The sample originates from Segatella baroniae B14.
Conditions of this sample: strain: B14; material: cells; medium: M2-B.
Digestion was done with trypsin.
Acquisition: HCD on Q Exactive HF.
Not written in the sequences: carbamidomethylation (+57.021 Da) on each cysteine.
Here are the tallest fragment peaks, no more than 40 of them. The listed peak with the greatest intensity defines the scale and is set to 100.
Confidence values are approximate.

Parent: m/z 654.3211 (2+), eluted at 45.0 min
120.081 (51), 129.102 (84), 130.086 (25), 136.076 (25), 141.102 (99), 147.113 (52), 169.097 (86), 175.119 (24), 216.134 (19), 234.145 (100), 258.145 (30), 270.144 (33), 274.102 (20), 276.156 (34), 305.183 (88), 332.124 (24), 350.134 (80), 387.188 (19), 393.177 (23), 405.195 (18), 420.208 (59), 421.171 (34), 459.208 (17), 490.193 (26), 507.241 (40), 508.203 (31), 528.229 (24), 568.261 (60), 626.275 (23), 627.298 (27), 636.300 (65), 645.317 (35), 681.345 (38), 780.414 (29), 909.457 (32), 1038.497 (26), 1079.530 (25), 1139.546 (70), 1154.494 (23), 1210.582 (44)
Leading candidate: PATEEVIYEEK
Match confidence: 99%
Formula: C58H90N12O22; Calculated monoisotopic mass: 1306.6293 Da; Intensity explained: 55%; Backbone bonds with an ion: 10 of 10; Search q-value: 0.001; Protein: Alpha-2-macroglobulin family N-region (PBR_0909, D8DVA9); Protein's organism: Segatella baroniae; Cleavage: one end was not made by the enzyme; Residues whose order the peaks leave open: none
Peaks accounted for:
120.081 51 ?
129.102 84 y1-H2O
130.086 25 y1-NH3
136.076 25 Y immonium
141.102 99 a2
147.113 52 y1
169.097 86 b2
175.119 24 ?
216.134 19 ?
234.145 100 ?
258.145 30 y2-H2O
270.144 33 b3
274.102 20 ?
276.156 34 y2
305.183 88 ?
332.124 24 ?
350.134 80 ?
387.188 19 y3-H2O
393.177 23 ?
405.195 18 y3
420.208 59 ?
421.171 34 ?
459.208 17 int. TEEV
490.193 26 ?
507.241 40 ?
508.203 31 ?
528.229 24 b5
568.261 60 y4
626.275 23 ?
627.298 27 b6
636.300 65 ?
645.317 35 parent-H2O 2+
681.345 38 y5
780.414 29 y6
909.457 32 y7
1038.497 26 y8
1079.530 25 ?
1139.546 70 y9
1154.494 23 ?
1210.582 44 y10